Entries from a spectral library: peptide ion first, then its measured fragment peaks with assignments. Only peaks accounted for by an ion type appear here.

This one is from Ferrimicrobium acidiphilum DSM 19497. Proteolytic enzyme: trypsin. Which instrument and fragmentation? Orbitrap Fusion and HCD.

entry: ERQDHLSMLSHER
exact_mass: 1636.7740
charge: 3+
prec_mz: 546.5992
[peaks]
175.118 <10%> = y1+
264.631 <6%> = y4++
333.651 <51%> = b5++
381.188 <7%> = b6-H2O++
390.193 <28%> = b6++
424.703 <26%> = b7-H2O++
430.208 <7%> = y7++
433.709 <50%> = b7++
441.221 <9%> = y3+
486.750 <11%> = y8++
490.222 <16%> = b8-H2O++
499.230 <18%> = b8++
503.582 <8%> = y12+++
503.916 <9%> = y12+++ 13C
528.252 <43%> = y4+
529.242 <24%> = b4+
540.594 <61%> = prec-H2O+++
555.282 <7%> = y9++
555.776 <13%> = b9++
641.336 <40%> = y5+
648.279 <7%> = b5-H2O+
666.296 <68%> = b5+
723.334 <6%> = b12-H2O++
732.346 <6%> = b12++
772.377 <37%> = y6+
779.381 <6%> = b6+
859.408 <100%> = y7+
972.498 <12%> = y8+
//
Match confidence: 0.99

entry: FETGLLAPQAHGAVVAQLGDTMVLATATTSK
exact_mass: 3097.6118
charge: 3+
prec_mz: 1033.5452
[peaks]
277.119 <11%> = b2+
548.273 <14%> = b5+
608.329 <18%> = y6+
661.354 <23%> = b6+
679.365 <25%> = y7+
714.385 <9%> = b7-H2O+
732.392 <24%> = b7+
792.450 <29%> = y8+
845.953 <19%> = b17++
891.519 <28%> = y9+
902.494 <18%> = b18++
1022.557 <21%> = y10+
1123.605 <19%> = y11+
1175.616 <9%> = y24-NH3++
1184.124 <40%> = y24++
1184.626 <63%> = y24++ 13C
1211.137 <9%> = y25-NH3++
1219.643 <34%> = y25++
1238.635 <22%> = y12+
1276.186 <21%> = y26++
1295.655 <100%> = y13+
1392.733 <15%> = b14+
1408.738 <30%> = y14+
1411.766 <10%> = y29++
1412.261 <20%> = y29++ 13C
1491.798 <14%> = b15+
1536.801 <14%> = y15+
1562.835 <14%> = b16+
1607.832 <13%> = y16+
//
Match confidence: 0.99

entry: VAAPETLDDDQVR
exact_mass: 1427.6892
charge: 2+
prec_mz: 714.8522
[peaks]
171.112 <13%> = b2+
227.105 <13%> = int. PE
594.283 <100%> = y10++
629.800 <42%> = y11++
632.308 <13%> = y5+
747.329 <26%> = y6+
860.413 <16%> = y7+
961.460 <63%> = y8+
1090.509 <22%> = y9+
1187.569 <41%> = y10+
//
Match confidence: 0.99

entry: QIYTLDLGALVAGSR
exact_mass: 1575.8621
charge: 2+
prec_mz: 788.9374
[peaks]
136.076 <16%> = Y immonium
214.155 <47%> = a2+
224.138 <9%> = b2-H2O+
242.151 <23%> = b2+
330.166 <8%> = int. TLD
387.202 <7%> = b3-H2O+
390.210 <17%> = y4+
405.216 <9%> = b3+
489.230 <8%> = b4-NH3+
602.362 <12%> = y6+
673.397 <10%> = y7+
730.424 <77%> = y8+
779.935 <48%> = prec-H2O++
843.509 <48%> = y9+
958.535 <89%> = y10+
1071.619 <43%> = y11+
1172.667 <66%> = y12+
1335.728 <100%> = y13+
//
Match confidence: 0.99